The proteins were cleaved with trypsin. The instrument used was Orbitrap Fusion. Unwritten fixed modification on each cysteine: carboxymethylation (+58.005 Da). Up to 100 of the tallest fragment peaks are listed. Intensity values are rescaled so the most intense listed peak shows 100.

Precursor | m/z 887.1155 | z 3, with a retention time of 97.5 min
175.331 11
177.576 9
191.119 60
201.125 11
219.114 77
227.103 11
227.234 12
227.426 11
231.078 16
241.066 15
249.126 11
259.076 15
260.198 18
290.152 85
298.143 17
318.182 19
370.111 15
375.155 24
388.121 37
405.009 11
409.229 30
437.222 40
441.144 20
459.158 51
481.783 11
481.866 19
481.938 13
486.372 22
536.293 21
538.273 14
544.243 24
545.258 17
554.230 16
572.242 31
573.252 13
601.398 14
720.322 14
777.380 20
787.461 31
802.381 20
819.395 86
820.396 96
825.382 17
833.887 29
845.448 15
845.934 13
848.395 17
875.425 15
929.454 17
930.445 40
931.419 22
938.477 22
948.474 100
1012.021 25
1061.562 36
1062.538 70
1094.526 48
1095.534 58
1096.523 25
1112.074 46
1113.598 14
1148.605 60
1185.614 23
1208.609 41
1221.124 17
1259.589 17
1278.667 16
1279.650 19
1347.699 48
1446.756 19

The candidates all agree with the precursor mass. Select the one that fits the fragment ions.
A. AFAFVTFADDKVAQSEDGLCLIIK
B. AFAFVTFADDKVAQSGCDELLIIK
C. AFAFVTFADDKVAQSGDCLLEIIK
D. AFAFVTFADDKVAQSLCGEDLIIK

D

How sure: 0.99
Fragment annotation:
260.20 y2
486.37 y4
601.40 y5
787.46 y7
948.47 y8
1061.56 y9
1148.61 y10
1347.70 y12
1446.76 y13
845.45 y15++
938.48 y17++
1012.02 y18++
1062.54 y19++
1112.07 y20++
1185.61 y21++
1221.12 y22++
219.11 b2
290.15 b3
437.22 b4
536.29 b5
191.12 a2
409.23 a4
201.13 internal-VT
249.13 internal-TF
318.18 internal-AFV